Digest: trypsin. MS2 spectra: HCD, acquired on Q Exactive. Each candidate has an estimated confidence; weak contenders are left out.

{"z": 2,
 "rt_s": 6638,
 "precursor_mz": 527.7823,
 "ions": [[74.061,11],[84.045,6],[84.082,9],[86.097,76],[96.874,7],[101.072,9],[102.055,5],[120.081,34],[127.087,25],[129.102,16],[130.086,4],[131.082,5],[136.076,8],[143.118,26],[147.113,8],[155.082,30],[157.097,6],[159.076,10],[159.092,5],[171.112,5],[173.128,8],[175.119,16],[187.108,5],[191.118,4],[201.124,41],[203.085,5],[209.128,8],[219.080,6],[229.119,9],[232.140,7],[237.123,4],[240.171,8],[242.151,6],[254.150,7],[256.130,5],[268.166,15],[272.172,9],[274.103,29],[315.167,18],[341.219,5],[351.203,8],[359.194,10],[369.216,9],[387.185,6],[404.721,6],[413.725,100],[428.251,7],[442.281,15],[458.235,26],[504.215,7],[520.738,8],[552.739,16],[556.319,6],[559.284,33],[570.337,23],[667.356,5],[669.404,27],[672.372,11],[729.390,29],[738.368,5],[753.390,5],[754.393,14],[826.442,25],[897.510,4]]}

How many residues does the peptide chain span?
Its length is 10 residues.

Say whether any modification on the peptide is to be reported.
No, nothing to report.

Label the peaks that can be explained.
y1: 175.119
y2: 232.140
y4: 458.235
y5: 559.284
y6: 672.372
y7: 729.390
y8: 826.442
y8^2: 413.725
b2: 229.119
y8-18^2: 404.721
a2: 201.124
internal PG-28: 127.087
internal GI-28: 143.118
internal PG: 155.082
internal GI: 171.112
internal LPG: 268.166
internal PGIT: 369.216
imm. T: 74.061
imm. E-18: 84.045
imm. L/I: 86.097
imm. E: 102.055

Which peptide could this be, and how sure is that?
DLPGITPEGR, probability 99%

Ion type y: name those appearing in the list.
y1, y2, y4, y5, y6, y7 and y8.

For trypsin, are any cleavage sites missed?
No, none.

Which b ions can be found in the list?
b2.